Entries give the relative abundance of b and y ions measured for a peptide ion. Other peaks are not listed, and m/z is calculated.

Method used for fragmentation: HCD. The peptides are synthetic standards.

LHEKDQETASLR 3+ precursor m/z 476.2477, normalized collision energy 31
- 175.119 / 19 y1
- 251.150 / 73 b2
- 274.164 / 4 y5 2+
- 288.203 / 6 y2
- 312.161 / 7 b5 2+
- 375.235 / 49 y3
- 376.190 / 6 b6 2+
- 380.193 / 13 b3
- 440.712 / 10 b7 2+
- 446.272 / 76 y4
- 491.235 / 4 b8 2+
- 524.275 / 22 y9 2+
- 547.320 / 100 y5
- 588.796 / 72 y10 2+
- 623.315 / 8 b5
- 657.326 / 54 y11 2+
- 676.362 / 37 y6
- 751.373 / 6 b6
- 804.421 / 8 y7
- 880.416 / 4 b7
- 919.448 / 21 y8
- 1047.543 / 6 y9

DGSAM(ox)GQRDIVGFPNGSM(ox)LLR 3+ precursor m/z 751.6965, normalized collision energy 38
- 173.056 / 24 b2
- 175.119 / 76 y1
- 260.088 / 25 b3
- 288.203 / 20 y2
- 331.125 / 7 b4
- 401.287 / 18 y3
- 410.174 / 8 b8 2+
- 452.239 / 44 y8 2+
- 467.688 / 34 b9 2+
- 478.160 / 5 b5
- 635.354 / 8 y5
- 692.376 / 39 y6
- 806.419 / 57 y7
- 819.341 / 8 b8
- 903.472 / 100 y8
- 934.368 / 67 b9
- 983.443 / 16 b19 2+
- 1047.452 / 28 b10
- 1107.562 / 19 y10
- 1203.542 / 35 b12
- 1350.611 / 10 b13

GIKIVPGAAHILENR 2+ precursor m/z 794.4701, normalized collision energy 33
- 175.119 / 4 y1
- 289.162 / 5 y2
- 299.208 / 7 b3
- 412.292 / 28 b4
- 418.204 / 1 y3
- 490.767 / 1 y9 2+
- 511.360 / 15 b5
- 531.289 / 2 y4
- 539.294 / 8 y10 2+
- 588.828 / 3 y11 2+
- 644.373 / 2 y5
- 781.432 / 2 y6
- 852.469 / 2 y7
- 980.527 / 5 y9
- 1077.580 / 100 y10
- 1176.648 / 21 y11
- 1289.732 / 9 y12

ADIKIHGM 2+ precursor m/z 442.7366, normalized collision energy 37
- 150.058 / 21 y1
- 187.071 / 16 b2
- 207.080 / 14 y2
- 229.115 / 4 y4 2+
- 344.139 / 100 y3
- 349.705 / 14 y6 2+
- 457.223 / 20 y4
- 541.334 / 5 b5
- 585.318 / 49 y5
- 698.402 / 15 y6
- 813.429 / 4 y7

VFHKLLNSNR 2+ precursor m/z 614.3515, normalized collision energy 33
- 175.119 / 9 y1
- 247.144 / 3 b2
- 289.162 / 1 y2
- 376.194 / 3 y3
- 384.203 / 39 b3
- 422.754 / 8 y7 2+
- 490.237 / 14 y4
- 491.283 / 100 y8 2+
- 512.298 / 12 b4
- 564.817 / 25 y9 2+
- 603.321 / 34 y5
- 625.382 / 11 b5
- 716.405 / 76 y6
- 738.466 / 4 b6
- 844.500 / 62 y7
- 852.509 / 1 b7
- 981.559 / 17 y8
- 1053.584 / 1 b9
- 1128.627 / 1 y9

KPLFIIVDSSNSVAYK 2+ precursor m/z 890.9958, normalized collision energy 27
- 147.113 / 31 y1
- 226.155 / 36 b2
- 310.176 / 51 y2
- 339.239 / 40 b3
- 381.213 / 66 y3
- 486.307 / 51 b4
- 599.392 / 79 b5
- 700.893 / 17 b13 2+
- 712.476 / 54 b6
- 736.411 / 26 b14 2+
- 768.389 / 29 y7
- 811.544 / 49 b7
- 817.943 / 23 b15 2+
- 826.948 / 37 y15 2+
- 855.421 / 49 y8
- 926.571 / 25 b8
- 1069.516 / 77 y10
- 1182.600 / 100 y11
- 1295.684 / 71 y12
- 1400.778 / 19 b13
- 1442.753 / 58 y13
- 1471.816 / 32 b14
- 1555.837 / 36 y14

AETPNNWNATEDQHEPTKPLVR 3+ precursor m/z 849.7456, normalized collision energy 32
- 175.119 / 19 y1
- 201.087 / 42 b2
- 484.324 / 28 y4
- 538.814 / 14 y9 2+
- 602.844 / 13 y10 2+
- 660.357 / 10 y11 2+
- 724.878 / 8 y12 2+
- 810.520 / 100 y7
- 810.921 / 18 y14 2+
- 867.942 / 54 y15 2+
- 939.562 / 24 y8
- 960.982 / 18 y16 2+
- 1018.003 / 11 y17 2+
- 1075.025 / 19 y18 2+
- 1123.551 / 26 y19 2+

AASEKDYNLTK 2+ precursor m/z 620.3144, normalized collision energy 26
- 143.081 / 17 b2
- 147.113 / 24 y1
- 230.114 / 10 b3
- 248.160 / 35 y2
- 359.156 / 6 b4
- 361.245 / 6 y3
- 440.196 / 3 b8 2+
- 441.240 / 7 y7 2+
- 475.287 / 5 y4
- 487.251 / 3 b5
- 505.761 / 7 y8 2+
- 547.262 / 6 b10 2+
- 549.277 / 100 y9 2+
- 584.796 / 36 y10 2+
- 602.278 / 19 b6
- 638.351 / 24 y5
- 753.378 / 32 y6
- 765.341 / 5 b7
- 879.384 / 15 b8
- 881.473 / 27 y7
- 992.468 / 18 b9
- 1010.515 / 9 y8
- 1093.516 / 12 b10
- 1097.547 / 19 y9
- 1168.584 / 1 y10

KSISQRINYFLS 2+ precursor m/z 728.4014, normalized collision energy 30
- 106.050 / 2 y1
- 216.134 / 8 b2
- 219.134 / 15 y2
- 329.218 / 4 b3
- 350.709 / 1 b6 2+
- 366.202 / 2 y3
- 416.250 / 1 b4
- 464.272 / 13 b8 2+
- 544.309 / 1 b5
- 545.804 / 44 b9 2+
- 619.338 / 100 b10 2+
- 675.880 / 69 b11 2+
- 700.410 / 6 b6
- 813.494 / 7 b7
- 912.494 / 4 y7
- 927.537 / 11 b8
- 1040.552 / 5 y8
- 1090.600 / 14 b9
- 1127.584 / 21 y9
- 1237.669 / 15 b10
- 1240.668 / 13 y10
- 1327.700 / 22 y11

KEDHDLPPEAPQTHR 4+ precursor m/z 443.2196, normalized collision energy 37
- 156.593 / 2 y2 2+
- 175.119 / 50 y1
- 255.619 / 12 b4 2+
- 312.178 / 18 y2
- 312.495 / 3 y8 3+
- 313.132 / 39 b5 2+
- 319.672 / 39 y5 2+
- 344.846 / 6 y9 3+
- 355.191 / 8 y6 2+
- 369.674 / 17 b6 2+
- 373.172 / 3 b3
- 413.226 / 57 y3
- 418.201 / 47 b7 2+
- 419.712 / 3 y7 2+
- 466.727 / 10 b8 2+
- 468.238 / 31 y8 2+
- 510.231 / 18 b4
- 516.765 / 16 y9 2+
- 541.284 / 41 y4
- 625.258 / 47 b5
- 638.337 / 100 y5
- 709.374 / 52 y6
- 738.342 / 44 b6
- 821.384 / 5 y14 2+
- 835.394 / 5 b7
- 838.417 / 31 y7
- 935.469 / 28 y8

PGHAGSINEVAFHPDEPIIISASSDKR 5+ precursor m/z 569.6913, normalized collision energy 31
- 152.111 / 2 y2 2+
- 155.081 / 4 b2
- 169.096 / 5 y4 3+
- 175.119 / 12 y1
- 182.092 / 2 b4 2+
- 210.603 / 6 b5 2+
- 253.140 / 1 y4 2+
- 254.119 / 16 b6 2+
- 292.140 / 14 b3
- 303.214 / 51 y2
- 310.661 / 6 b7 2+
- 332.175 / 8 y6 2+
- 363.178 / 13 b4
- 367.683 / 24 b8 2+
- 375.691 / 23 y7 2+
- 396.231 / 2 y11 3+
- 420.199 / 10 b5
- 432.233 / 25 y8 2+
- 439.245 / 2 y12 3+
- 481.738 / 4 b10 2+
- 488.775 / 15 y9 2+
- 505.273 / 13 y4
- 507.231 / 55 b6
- 509.939 / 7 y14 3+
- 553.590 / 4 b16 3+
- 555.625 / 12 y15 3+
- 585.941 / 6 b17 3+
- 592.305 / 44 y5
- 593.843 / 9 y11 2+
- 604.648 / 4 y16 3+
- 620.315 / 20 b7
- 628.327 / 35 y17 3+
- 658.364 / 3 y12 2+
- 659.320 / 3 b13 2+
- 661.350 / 21 y18 3+
- 663.342 / 37 y6
- 704.364 / 12 y19 3+
- 715.878 / 3 y13 2+
- 734.358 / 15 b8
- 742.378 / 9 y20 3+
- 750.374 / 100 y7
- 764.404 / 38 y14 2+
- 829.882 / 18 b16 2+
- 832.934 / 5 y15 2+
- 863.458 / 47 y8
- 878.408 / 5 b17 2+
- 906.468 / 3 y16 2+
- 934.950 / 12 b18 2+
- 941.987 / 3 y17 2+
- 976.542 / 14 y9
- 991.492 / 5 b19 2+
- 991.521 / 5 y18 2+
- 1186.679 / 3 y11